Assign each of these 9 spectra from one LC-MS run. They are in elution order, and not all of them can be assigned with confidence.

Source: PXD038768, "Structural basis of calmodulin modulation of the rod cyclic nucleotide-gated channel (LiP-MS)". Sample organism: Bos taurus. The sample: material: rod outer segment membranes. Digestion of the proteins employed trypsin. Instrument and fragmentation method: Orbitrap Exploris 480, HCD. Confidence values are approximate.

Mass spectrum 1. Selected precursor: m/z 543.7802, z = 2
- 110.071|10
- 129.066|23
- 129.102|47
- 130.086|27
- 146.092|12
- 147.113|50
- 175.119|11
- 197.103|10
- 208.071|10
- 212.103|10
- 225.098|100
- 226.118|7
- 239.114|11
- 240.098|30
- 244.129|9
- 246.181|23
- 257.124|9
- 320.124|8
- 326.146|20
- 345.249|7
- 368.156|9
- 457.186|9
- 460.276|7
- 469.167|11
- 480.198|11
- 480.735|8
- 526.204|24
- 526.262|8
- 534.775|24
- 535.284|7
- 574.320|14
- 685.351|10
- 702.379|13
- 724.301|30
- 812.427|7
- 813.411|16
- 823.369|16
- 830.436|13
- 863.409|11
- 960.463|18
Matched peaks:
147.113 y1 +K
246.181 y2 +V
345.249 y3 +V
460.276 y4 +D
574.320 y5 +N
702.379 y6 +Q
830.436 y7 +Q
257.124 b2 +QQ
129.102 y1-H2O
130.086 y1-NH3
685.351 y6-NH3
812.427 y7-H2O
813.411 y7-NH3
239.114 b2-H2O
240.098 b2-NH3
368.156 b3-NH3
724.301 b6-H2O
823.369 b7-H2O
534.775 p-H2O++
Top candidate: QQQQNDVVK
Confidence in the match: firm, 99%

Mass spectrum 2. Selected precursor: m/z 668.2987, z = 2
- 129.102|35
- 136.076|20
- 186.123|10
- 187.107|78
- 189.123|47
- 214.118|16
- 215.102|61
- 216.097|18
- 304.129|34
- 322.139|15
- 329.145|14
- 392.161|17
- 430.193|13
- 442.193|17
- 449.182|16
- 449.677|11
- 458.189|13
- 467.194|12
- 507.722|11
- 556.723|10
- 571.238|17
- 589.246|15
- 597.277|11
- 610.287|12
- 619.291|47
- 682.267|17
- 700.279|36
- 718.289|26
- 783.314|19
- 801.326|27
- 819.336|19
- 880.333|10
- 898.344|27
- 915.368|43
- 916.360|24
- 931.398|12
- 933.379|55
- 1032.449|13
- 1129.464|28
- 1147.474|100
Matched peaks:
189.123 y2 +VA
589.246 b5
718.289 b6 +E
819.336 b7 +T
933.379 b8 +N
467.194 b8++
1032.449 b9 +V
1147.474 b10 +D
442.193 b4-H2O
571.238 b5-H2O
700.279 b6-H2O
801.326 b7-H2O
915.368 b8-H2O
916.360 b8-NH3
458.189 b8-H2O++
507.722 b9-H2O++
1129.464 b10-H2O
186.123 NV-CO internal
187.107 VD-CO internal
214.118 NV internal
215.102 VD internal
216.097 TN internal
329.145 NVD internal
430.193 TNVD internal
Top candidate: ESKDEETNVDVA
Confidence in the match: firm, 99%

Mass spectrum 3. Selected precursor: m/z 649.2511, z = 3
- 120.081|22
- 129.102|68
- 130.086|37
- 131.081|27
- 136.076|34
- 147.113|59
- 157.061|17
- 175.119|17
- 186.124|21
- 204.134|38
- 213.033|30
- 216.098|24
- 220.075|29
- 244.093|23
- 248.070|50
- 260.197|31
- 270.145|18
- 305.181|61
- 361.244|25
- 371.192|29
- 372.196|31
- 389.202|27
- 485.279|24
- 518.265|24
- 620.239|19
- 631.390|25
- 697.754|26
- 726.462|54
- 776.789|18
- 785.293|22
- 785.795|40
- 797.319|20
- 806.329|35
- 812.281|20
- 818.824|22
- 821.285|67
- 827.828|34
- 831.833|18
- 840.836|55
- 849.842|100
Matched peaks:
147.113 y1 +K
204.134 y2 +G
305.181 y3 +T
806.329 y16++
849.842 y17++ +S
620.239 y18+++ +C(cam)
248.070 b2 +SC(cam)
129.102 y1-H2O
130.086 y1-NH3
186.124 y2-H2O
797.319 y16-H2O++
840.836 y17-H2O++
220.075 a2
120.081 imm F
Top candidate: SC(cam)SGVEFSTSGSSNTDTGK, carrying a calcium ion in place of two protons (+37.947 Da) at an undetermined site
Confidence in the match: tentative, 40%
Alternative assignments: another sequence or form (tentative, 60%)

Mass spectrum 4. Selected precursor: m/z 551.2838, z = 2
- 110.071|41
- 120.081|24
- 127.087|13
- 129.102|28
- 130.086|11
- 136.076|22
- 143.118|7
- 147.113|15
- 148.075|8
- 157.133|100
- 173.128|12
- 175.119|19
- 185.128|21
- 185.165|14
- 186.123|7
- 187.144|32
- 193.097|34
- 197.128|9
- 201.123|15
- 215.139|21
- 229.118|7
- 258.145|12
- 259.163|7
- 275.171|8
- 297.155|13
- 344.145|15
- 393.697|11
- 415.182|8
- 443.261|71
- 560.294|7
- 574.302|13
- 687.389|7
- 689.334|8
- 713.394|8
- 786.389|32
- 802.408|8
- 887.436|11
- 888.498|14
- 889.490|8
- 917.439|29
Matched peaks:
147.113 y1 +K
275.171 y2 +Q
443.261 y4 +PA
574.302 y5 +M
687.389 y6 +L
802.408 y7 +D
917.439 y8 +D
185.128 b2 +AI
415.182 b4 +DD
129.102 y1-H2O
130.086 y1-NH3
258.145 y2-NH3
157.133 a2
201.123 ID-CO internal
229.118 ID internal
297.155 PAQ internal
344.145 IDD internal
Top candidate: AIDDLMPAQK
Confidence in the match: firm, 99%

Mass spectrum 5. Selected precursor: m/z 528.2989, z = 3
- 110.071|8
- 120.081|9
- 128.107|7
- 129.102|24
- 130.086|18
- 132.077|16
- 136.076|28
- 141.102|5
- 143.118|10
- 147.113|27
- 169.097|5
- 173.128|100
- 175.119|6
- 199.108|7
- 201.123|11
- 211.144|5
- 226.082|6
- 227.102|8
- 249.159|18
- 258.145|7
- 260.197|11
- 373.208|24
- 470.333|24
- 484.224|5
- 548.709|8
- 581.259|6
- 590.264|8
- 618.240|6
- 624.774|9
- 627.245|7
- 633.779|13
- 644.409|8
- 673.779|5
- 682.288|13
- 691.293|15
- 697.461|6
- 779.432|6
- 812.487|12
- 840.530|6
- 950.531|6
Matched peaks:
175.119 y1 +R
644.409 y5
840.530 y7 +PV
143.118 a2
Top candidate: AVPATSESPVLDLKR
Confidence in the match: tentative, 60%
Alternative assignments: another sequence or form (tentative, 40%)

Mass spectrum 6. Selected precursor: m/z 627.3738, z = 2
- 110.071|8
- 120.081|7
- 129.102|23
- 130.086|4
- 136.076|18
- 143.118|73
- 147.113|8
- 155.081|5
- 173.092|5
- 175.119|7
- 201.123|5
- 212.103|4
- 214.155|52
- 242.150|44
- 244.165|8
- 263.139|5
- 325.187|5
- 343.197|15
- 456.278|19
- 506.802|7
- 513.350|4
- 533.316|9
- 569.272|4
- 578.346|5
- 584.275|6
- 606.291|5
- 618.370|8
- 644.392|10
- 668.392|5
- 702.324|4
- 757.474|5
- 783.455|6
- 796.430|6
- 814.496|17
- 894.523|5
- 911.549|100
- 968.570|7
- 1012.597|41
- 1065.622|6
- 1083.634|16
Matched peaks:
147.113 y1 +K
244.165 y2 +P
513.350 y4 +IR
644.392 y5 +M
757.474 y6 +L
814.496 y7 +G
911.549 y8 +P
456.278 y8++
1012.597 y9 +T
506.802 y9++
1083.634 y10 +A
242.150 b2 +(cam)-LA
343.197 b3 +T
129.102 y1-H2O
130.086 y1-NH3
894.523 y8-NH3
1065.622 y10-H2O
533.316 y10-H2O++
325.187 b3-H2O
143.118 a1
214.155 a2
618.370 p-H2O++
155.081 PG internal
173.092 AT internal
668.392 PGLMIR internal
Top candidate: (cam)-LATPGLMIRPK
Confidence in the match: fair, 75%
Alternative assignments: another sequence or form (speculative, 25%)

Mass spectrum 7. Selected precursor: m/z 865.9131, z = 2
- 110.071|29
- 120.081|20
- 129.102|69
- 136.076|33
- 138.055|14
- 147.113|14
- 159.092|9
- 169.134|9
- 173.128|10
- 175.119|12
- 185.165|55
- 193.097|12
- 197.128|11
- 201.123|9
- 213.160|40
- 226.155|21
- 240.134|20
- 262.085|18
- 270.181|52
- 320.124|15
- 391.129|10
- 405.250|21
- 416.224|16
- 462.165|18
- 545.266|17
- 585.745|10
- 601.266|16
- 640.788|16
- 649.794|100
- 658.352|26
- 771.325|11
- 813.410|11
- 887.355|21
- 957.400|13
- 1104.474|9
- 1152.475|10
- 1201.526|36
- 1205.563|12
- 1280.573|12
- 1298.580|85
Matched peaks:
147.113 y1 +K
771.325 y6
957.400 y7 +W
1104.474 y8 +F
1201.526 y9 +P
601.266 y9++
1298.580 y10 +P
649.794 y10++
213.160 b2 +LV
270.181 b3 +G
129.102 y1-H2O
1280.573 y10-H2O
640.788 y10-H2O++
185.165 a2
110.071 imm H
120.081 imm F
136.076 imm Y
159.092 imm W
Top candidate: LVGYPPFWDEDQHK
Confidence in the match: firm, 99%

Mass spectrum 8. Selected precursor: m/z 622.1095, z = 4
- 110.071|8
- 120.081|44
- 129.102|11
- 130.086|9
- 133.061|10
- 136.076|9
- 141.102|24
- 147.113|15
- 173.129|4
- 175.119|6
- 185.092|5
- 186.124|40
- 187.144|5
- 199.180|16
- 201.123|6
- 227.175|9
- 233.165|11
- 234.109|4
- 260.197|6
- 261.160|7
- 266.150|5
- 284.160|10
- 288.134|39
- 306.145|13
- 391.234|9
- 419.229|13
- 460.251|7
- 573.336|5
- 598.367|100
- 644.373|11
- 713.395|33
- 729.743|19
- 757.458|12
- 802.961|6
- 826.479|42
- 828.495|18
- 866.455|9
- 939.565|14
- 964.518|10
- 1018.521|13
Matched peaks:
147.113 y1 +K
260.197 y2 +I
802.961 y15++
573.336 y16+++ +L
729.743 y21+++
186.124 b1 +(cam)-K
129.102 y1-H2O
130.086 y1-NH3
141.102 b2-H2O++
266.150 PSV-H2O internal
284.160 PSV internal
110.071 imm H
Top candidate: (cam)-KLPSVEGLHAIVVSDRDGVPVIK
Confidence in the match: speculative, 20%
Alternative assignments: K(cam)LPSVEGLHAIVVSDRDGVPVIK (speculative, 10%); another sequence or form (fair, 70%)
Too few site-determining ions to place the modification firmly.

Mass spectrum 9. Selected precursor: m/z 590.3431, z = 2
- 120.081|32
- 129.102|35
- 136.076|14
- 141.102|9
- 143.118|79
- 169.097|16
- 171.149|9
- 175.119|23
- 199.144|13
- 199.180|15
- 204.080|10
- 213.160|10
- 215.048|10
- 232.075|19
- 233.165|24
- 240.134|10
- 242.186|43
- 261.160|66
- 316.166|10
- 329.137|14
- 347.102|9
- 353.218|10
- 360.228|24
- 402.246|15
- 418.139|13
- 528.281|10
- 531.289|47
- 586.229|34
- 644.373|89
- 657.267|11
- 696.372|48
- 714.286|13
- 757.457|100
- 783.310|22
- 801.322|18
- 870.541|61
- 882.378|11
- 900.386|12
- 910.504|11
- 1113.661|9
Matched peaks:
528.281 y4
696.372 y6 +PA
910.504 y8 +TI
129.102 y1-H2O
353.218 b3-H2O
143.118 a1
242.186 a2
316.166 PAF internal
120.081 imm F
Top candidate: (cam)-LVTIPAFFSK
Confidence in the match: tentative, 40%
Alternative assignments: another sequence or form (tentative, 60%)